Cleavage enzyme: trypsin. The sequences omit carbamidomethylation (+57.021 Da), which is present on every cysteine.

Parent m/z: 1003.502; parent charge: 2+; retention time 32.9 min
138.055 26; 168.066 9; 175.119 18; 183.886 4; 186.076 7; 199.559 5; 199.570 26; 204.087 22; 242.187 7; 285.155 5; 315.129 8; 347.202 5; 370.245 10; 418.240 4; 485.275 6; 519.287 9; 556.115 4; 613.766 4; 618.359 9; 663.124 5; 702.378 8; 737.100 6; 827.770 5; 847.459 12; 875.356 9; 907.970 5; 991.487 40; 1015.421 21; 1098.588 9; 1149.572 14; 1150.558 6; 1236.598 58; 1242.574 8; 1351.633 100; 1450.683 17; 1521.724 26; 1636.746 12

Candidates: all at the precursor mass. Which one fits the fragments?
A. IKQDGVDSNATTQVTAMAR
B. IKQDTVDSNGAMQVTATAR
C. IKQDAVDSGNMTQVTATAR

Select C (IKQDAVDSGNMTQVTATAR).

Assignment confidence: secure, 99%
Peak labels:
175.12,y1
347.20,y3
418.24,y4
519.29,y5
618.36,y6
847.46,y8
1149.57,y11
1236.60,y12
1351.63,y13
1450.68,y14
1521.72,y15
1636.75,y16
242.19,b2
370.25,b3
485.28,b4
1242.57,b12-H2O
315.13,internal-QDA